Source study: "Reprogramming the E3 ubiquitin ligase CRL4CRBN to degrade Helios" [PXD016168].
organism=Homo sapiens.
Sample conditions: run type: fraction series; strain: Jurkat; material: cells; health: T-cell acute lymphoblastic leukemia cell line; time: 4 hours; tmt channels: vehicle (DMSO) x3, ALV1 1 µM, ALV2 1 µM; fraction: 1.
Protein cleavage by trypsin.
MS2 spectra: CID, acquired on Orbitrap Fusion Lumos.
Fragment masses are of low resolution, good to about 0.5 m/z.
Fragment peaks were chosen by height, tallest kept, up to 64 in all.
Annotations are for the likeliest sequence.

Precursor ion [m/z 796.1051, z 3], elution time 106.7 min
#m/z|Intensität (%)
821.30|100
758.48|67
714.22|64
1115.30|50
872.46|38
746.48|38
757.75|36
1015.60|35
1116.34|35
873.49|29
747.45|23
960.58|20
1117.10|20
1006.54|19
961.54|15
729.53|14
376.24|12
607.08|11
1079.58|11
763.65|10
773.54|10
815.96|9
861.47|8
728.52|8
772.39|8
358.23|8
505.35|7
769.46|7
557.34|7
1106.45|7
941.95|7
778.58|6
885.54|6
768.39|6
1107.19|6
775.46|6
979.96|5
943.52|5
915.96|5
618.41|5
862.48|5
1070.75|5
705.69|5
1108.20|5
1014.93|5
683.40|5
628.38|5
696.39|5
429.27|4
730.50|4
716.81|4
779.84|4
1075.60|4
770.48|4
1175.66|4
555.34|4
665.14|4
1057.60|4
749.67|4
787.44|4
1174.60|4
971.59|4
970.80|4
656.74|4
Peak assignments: b1 = 358.23 | y1 = 376.24 | b2 = 429.27 | y2 = 505.35 | b3 = 557.34 | b9++ = 607.08 | y3 = 618.41 | b4 = 628.38 | b11++ = 714.22 | y4-H2O = 728.52 | y4-NH3 or a5 = 729.53 | y4 = 746.48 | y4 M+1 = 747.45 | y11++ = 757.75 | b12++ = 763.65 | b13++ = 821.30 | y5 = 861.47 | y5 M+1 = 862.48 | b6 = 872.46 | y6 = 960.58 | y6 M+1 = 961.54 | y7-H2O = 1057.60 | y7 = 1075.60 | y8 = 1174.60
Peptide candidates:
1. [TMT6plex]-QAQAEDALRVDVDQLEK[TMT6plex] (prob. 99%)
Modifications: a TMT 6/10/11-plex tag on the N-terminus and a TMT 6/10/11-plex tag on K17; Calculated monoisotopic mass: 2385.2905 Da; Precursor mass error: +1.2 ppm; Share of listed intensity explained: 51%; Backbone bonds with an ion: 13 of 16; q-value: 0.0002; Protein match: Centromere protein X (CENPX, A8MT69); Organism: Homo sapiens; Neutral mass: 2385.293 Da